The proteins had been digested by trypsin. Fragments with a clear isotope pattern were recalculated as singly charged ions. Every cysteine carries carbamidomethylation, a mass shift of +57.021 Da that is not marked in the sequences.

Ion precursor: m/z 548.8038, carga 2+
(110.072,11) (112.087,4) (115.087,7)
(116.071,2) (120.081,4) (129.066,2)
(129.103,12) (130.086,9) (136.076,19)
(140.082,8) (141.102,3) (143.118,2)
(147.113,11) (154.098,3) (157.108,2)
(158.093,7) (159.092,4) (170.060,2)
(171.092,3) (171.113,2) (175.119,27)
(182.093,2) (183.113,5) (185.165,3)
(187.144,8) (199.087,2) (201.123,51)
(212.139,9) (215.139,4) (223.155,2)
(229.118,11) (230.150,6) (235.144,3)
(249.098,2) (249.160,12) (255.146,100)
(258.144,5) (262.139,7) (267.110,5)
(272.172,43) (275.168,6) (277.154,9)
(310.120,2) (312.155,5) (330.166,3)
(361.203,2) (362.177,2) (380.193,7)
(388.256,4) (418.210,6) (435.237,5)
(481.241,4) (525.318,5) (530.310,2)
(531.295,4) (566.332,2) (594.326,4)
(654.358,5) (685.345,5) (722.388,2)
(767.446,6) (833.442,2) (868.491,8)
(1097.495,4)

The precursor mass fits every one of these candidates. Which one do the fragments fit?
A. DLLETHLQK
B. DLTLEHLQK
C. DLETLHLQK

B, namely DLTLEHLQK.

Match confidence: 0.99
Marked peaks: 201.12: a2, 129.10: y1-H2O, 147.11: y1, 110.07: immonium H, 229.12: b2, 130.09: y1-NH3, 868.49: y7, 380.19: LEH internal, 275.17: y2, 767.45: y6, 654.36: y5, 525.32: y4, 258.14: y2-NH3, 312.16: b3-H2O, 481.24: TLEH internal, 388.26: y3, 330.17: b3